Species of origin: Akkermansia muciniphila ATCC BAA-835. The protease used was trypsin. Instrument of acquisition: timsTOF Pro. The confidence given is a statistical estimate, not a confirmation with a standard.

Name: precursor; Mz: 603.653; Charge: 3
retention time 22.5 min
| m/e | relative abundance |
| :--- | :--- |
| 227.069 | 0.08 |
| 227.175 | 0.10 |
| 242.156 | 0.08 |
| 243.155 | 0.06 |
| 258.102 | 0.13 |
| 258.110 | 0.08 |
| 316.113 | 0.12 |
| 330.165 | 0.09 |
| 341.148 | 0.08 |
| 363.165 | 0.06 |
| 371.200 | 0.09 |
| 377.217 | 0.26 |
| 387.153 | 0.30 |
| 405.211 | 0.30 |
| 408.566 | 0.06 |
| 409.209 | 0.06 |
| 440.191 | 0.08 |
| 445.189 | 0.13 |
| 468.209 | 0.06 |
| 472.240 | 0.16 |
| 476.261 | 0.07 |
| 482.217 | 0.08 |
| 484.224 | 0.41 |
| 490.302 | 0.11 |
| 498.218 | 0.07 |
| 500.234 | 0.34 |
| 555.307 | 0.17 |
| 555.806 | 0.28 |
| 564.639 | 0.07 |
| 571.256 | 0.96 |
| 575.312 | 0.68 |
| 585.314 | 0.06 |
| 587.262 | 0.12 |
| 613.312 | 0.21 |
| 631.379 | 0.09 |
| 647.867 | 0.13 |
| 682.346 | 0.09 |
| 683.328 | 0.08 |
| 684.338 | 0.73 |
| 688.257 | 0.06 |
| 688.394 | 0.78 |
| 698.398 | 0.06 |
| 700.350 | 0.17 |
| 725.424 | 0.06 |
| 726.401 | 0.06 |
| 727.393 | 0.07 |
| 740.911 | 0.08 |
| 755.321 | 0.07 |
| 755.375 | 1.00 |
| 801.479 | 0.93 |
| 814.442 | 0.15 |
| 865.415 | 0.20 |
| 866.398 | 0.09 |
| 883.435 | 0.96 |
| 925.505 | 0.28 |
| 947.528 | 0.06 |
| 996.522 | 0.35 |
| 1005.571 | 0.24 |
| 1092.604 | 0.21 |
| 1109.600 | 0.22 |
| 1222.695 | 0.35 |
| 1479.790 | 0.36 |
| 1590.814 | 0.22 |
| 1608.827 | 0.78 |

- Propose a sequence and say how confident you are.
  TVEDAAILLQAISGHDR
Estimated confidence: 0.99
Runners-up: none

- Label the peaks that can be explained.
  internal-IL 227.175
internal-EDA 316.113
b3 330.165
b4 445.189
y4 484.224
b5-H2O 498.218
y10++ 555.307
y5 571.256
b6 587.262
b7-H2O 682.346
y6 684.338
b7 700.350
y7 755.375
y8-H2O 865.415
y8-NH3 866.398
y8 883.435
y9 996.522
y10 1109.600
y11 1222.695
y14 1479.790
y15-H2O 1590.814
y15 1608.827
Likely interfering peptide: LSGFILSEIAR (2+), giving b4 405.211, y5 575.312, b6 631.379, y6 688.394, y7 801.479, y9 1005.571, y10 1092.604